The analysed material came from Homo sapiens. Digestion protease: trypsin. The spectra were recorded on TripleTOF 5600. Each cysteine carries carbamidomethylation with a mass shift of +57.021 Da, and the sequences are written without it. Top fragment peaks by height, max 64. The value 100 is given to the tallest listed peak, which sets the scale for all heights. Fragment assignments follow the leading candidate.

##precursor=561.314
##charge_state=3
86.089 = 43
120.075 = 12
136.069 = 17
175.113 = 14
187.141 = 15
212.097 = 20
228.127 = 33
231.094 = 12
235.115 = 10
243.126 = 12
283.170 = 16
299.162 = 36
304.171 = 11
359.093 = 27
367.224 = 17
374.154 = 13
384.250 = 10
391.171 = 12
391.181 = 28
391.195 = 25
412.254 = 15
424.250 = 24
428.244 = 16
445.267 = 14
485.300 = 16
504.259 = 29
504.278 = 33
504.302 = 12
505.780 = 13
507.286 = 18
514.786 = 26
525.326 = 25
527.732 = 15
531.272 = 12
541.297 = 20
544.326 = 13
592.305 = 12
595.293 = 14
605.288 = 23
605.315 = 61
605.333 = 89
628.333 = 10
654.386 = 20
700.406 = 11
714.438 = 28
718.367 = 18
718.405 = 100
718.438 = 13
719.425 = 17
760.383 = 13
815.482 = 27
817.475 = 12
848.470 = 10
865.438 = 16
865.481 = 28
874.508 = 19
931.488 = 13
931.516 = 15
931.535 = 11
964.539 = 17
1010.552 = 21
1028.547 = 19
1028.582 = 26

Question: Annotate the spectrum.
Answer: y3 = 391.195, y4 = 504.278, y5 = 605.333, y6 = 718.405, y7 = 817.475, y8 = 874.508, y9 = 931.516, y10 = 1028.582, y10++ = 514.786, b4 = 412.254, b6 = 654.386, b9 = 865.481, b10 = 964.539, y6-H2O = 700.406, y10-H2O = 1010.552, y10-H2O++ = 505.780

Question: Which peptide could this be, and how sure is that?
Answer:
- LNALLEPGGVLTISER (confidence 99%)

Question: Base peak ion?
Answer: The peak at m/z 718.405 comes from y6, that is, the last 6 residues (LTISER), charge 1+.

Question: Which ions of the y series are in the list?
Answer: y3, y4, y5, y6, y7, y8, y9 and y10.

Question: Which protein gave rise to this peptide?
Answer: Midasin (MDN1, Q9NU22), residues 2255 to 2270.